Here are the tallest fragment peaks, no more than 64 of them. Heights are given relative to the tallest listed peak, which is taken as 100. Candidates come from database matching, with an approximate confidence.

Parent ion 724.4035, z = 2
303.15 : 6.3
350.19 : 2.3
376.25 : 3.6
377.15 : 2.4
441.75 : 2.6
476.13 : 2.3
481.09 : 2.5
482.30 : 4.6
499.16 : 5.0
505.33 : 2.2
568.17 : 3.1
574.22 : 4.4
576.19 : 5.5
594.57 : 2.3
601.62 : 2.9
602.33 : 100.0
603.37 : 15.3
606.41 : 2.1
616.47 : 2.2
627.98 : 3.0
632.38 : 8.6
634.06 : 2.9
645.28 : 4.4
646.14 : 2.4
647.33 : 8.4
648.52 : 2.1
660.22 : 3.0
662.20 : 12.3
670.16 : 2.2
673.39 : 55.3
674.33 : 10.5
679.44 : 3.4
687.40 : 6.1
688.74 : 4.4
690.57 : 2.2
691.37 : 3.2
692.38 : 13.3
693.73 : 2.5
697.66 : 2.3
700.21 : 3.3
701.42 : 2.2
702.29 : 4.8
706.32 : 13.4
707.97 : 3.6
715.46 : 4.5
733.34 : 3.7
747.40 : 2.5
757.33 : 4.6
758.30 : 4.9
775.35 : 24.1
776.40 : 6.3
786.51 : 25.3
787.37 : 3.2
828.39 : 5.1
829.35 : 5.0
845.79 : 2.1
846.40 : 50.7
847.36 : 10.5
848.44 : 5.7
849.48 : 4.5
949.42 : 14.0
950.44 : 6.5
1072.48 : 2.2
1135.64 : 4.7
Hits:
- LAQGEYIAPEK[TMT6plex], 99%
Matched intensity: 71%
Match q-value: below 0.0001
Residues whose order the peaks leave open: L1-A2, G4-E5
Fragment ions: 376.25 = y1, 499.16 = b5, 505.33 = y2, 602.33 = y3, 603.37 = y3 13C, 632.38 = y9²⁺, 645.28 = b6-NH3, 646.14 = b6-NH3 13C, 662.20 = b6, 673.39 = y4, 674.33 = y4 13C, 747.40 = a7, 757.33 = b7-H2O, 758.30 = b7-NH3, 775.35 = b7, 776.40 = b7 13C, 786.51 = y5, 787.37 = y5 13C, 828.39 = b8-H2O, 846.40 = b8, 847.36 = b8 13C, 949.42 = y6, 950.44 = y6 13C, 1072.48 = b10, 1135.64 = y8

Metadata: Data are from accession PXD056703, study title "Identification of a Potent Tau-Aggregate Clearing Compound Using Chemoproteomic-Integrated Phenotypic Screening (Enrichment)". Species sampled: Homo sapiens. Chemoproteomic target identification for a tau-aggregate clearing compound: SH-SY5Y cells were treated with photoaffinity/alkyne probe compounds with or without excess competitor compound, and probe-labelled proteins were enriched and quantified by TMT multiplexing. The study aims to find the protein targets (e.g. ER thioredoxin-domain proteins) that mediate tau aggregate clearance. Sample details: strain: SH-SY5Y; material: cell lysate; extract: streptavidin enrichment of probe-labelled proteins. Peptides were produced with trypsin as the protease. Spectra were acquired by CID fragmentation; the instrument was Orbitrap Fusion Lumos. MS2 resolution: low (0.5 m/z tolerance).